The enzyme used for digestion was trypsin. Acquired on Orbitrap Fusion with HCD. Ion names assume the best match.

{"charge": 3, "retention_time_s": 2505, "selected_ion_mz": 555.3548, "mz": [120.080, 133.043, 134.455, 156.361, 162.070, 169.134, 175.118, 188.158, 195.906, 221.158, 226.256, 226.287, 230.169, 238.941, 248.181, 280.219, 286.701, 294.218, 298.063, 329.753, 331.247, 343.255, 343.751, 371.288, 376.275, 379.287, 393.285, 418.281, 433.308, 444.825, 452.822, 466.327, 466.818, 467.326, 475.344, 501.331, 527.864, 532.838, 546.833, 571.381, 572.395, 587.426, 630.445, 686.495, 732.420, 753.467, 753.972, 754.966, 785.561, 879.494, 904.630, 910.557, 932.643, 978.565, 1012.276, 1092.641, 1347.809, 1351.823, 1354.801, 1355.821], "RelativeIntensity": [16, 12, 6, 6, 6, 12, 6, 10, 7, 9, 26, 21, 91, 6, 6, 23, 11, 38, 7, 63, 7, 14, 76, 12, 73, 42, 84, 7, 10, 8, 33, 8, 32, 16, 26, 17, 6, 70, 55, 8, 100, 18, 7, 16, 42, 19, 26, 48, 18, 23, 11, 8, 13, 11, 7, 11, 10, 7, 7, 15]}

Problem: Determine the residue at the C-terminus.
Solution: Residue: lysine (K).

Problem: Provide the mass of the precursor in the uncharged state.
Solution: 1663.043 Da, from (m/z − 1.00728) × 3.

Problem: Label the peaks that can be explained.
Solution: {"376.275": "y1 +K(+229.16)", "475.344": "y2 +V", "572.395": "y3 +P", "286.701": "y3(2+)", "732.420": "y4 +C(+57.02)", "879.494": "y5 +F", "978.565": "y6 +V", "587.426": "b1 +(+229.16)-K(+229.16)", "294.218": "b1(2+)", "686.495": "b2 +V", "343.751": "b2(2+)", "785.561": "b3 +V", "393.285": "b3(2+)", "466.818": "b4(2+) +F", "546.833": "b5(2+) +C(+57.02)", "120.080": "immonium F", "133.043": "immonium C(cam)", "230.169": "cleaved tag"}

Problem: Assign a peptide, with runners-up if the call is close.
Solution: (+229.16)-K(+229.16)VVFC(+57.02)PVK(+229.16) (high, 99%)

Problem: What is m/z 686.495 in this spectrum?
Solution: The peak at m/z 686.495 is assigned to b2, which represents the first 2 residues (KV), charge 1+.

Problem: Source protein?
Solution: SUMO-activating enzyme subunit 1 (SAE1, Q9UBE0), residues 210 to 217.